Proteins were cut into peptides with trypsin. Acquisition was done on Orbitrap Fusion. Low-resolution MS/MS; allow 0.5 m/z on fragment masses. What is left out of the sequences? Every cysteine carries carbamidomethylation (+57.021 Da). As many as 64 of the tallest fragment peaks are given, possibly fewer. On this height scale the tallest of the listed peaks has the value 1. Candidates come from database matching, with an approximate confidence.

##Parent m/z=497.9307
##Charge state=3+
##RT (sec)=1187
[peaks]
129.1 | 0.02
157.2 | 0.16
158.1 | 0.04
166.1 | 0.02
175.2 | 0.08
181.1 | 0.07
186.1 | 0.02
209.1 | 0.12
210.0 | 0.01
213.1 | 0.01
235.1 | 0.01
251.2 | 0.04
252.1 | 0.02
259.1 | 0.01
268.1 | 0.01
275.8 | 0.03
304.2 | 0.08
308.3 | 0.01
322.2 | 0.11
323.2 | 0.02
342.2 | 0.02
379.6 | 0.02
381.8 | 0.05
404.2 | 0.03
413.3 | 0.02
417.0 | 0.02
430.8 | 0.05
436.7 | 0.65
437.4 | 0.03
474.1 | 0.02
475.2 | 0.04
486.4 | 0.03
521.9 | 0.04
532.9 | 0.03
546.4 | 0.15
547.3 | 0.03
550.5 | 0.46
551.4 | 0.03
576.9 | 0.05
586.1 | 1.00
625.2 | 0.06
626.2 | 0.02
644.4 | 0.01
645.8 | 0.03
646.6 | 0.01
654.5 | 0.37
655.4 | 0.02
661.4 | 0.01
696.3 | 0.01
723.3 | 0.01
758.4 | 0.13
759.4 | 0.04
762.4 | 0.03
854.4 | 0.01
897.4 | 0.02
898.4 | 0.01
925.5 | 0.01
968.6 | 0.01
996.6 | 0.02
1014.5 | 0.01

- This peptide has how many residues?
  A total of 15 residues.

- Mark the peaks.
  175.2 y1 +R; 404.2 y4 +TGA; 475.2 y5 +A; 546.4 y6 +A; 661.4 y7 +D; 758.4 y8 +P; 379.6 y8++; 521.9 y10++ +QR; 550.5 y11++ +G; 586.1 y12++ +A; 654.5 y13++ +H; 436.7 y13+++; 322.2 b3 +AIH; 576.9 y12-H2O++; 304.2 b3-H2O; 157.2 a2 or y1-H2O; 547.3 y6 iso1; 759.4 y8 iso1

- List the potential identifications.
  AIHAGQRPDAATGAR
Est. probability: 99%

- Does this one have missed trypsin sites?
  It has none.